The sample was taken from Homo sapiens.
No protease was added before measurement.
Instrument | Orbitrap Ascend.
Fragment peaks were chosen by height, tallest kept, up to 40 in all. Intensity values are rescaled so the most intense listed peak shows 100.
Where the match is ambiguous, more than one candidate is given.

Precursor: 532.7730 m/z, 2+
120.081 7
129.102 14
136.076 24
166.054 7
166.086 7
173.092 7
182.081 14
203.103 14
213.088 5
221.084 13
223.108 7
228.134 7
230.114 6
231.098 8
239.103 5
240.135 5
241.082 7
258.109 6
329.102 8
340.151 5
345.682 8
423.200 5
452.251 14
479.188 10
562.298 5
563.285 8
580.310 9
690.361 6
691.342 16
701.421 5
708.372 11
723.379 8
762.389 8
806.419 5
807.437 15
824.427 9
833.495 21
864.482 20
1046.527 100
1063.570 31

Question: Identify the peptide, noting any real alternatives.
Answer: QEVQQKTGF
P(correct): 99%

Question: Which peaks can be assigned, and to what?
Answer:
* 120.081 = immonium F
* 166.086 = y1
* 223.108 = y2
* 230.114 = a2
* 241.082 = b2-NH3
* 258.109 = b2
* 340.151 = b3-NH3
* 345.682 = y6-H2O++
* 452.251 = y4
* 562.298 = y5-H2O
* 563.285 = y5-NH3
* 580.310 = y5
* 690.361 = y6-H2O
* 691.342 = y6-NH3
* 708.372 = y6
* 723.379 = b6-H2O
* 807.437 = y7
* 824.427 = b7-H2O